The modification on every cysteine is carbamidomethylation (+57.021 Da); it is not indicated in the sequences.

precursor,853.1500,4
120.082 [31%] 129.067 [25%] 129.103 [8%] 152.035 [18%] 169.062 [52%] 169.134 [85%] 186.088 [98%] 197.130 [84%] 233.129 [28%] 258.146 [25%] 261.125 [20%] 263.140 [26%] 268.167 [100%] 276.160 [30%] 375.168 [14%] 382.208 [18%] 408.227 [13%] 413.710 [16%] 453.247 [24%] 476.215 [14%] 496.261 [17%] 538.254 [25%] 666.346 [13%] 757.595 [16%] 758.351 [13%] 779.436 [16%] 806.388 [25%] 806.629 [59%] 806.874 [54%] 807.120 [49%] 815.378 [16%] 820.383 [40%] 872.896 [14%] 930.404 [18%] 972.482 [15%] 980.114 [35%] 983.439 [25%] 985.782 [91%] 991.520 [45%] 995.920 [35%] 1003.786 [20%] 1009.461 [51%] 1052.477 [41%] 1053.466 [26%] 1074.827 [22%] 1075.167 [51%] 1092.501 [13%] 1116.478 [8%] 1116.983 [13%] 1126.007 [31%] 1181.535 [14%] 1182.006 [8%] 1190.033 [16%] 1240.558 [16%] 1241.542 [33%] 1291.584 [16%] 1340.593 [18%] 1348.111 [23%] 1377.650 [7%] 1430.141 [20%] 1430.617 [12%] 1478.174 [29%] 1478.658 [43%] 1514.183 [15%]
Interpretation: GQPVAPYNTTQFLMDDHDQEEPDLKTGLYS
Conf.: weak, 60%
Labelled peaks:
Imm-F: 120.08
b2-NH3: 169.06
b2: 186.09
b4: 382.21
b5: 453.25
y28++++: 806.87
y28++++ isotope: 807.12
y18++: 1053.47
y20-H2O++: 1182.01
y21++: 1241.54
y23-NH3++: 1340.59
y24++: 1430.62

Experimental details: The sample comes from Homo sapiens. Fragmentation mode: HCD.